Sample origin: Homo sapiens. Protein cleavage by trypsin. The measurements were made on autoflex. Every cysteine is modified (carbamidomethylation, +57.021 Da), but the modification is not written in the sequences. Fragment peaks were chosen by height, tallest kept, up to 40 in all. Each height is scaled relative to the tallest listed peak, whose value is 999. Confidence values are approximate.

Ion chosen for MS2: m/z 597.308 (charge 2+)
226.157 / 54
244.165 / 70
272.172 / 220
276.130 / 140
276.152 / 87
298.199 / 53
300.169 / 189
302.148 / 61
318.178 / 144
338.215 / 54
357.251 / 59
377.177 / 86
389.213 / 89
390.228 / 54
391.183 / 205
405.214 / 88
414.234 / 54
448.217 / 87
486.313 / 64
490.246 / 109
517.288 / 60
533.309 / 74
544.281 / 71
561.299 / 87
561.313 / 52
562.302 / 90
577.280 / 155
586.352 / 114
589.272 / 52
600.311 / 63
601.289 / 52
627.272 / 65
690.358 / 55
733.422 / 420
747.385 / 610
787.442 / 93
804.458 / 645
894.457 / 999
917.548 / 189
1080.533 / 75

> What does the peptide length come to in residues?
The peptide is 10 residues long.

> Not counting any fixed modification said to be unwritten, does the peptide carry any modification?
Nope.

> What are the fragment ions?
276.152 (y2); 391.183 (y3); 490.246 (y4); 577.280 (y5); 690.358 (y6); 747.385 (y7); 894.457 (y8); 1080.533 (y9); 300.169 (b2); 272.172 (a2); 318.178 (internal FGL); 405.214 (internal FGLS)

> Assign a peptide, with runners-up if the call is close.
LWFGLSVDEK
Probability: 0.99
Other contenders: nothing close

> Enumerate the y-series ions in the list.
y2, y3, y4, y5, y6, y7, y8 and y9.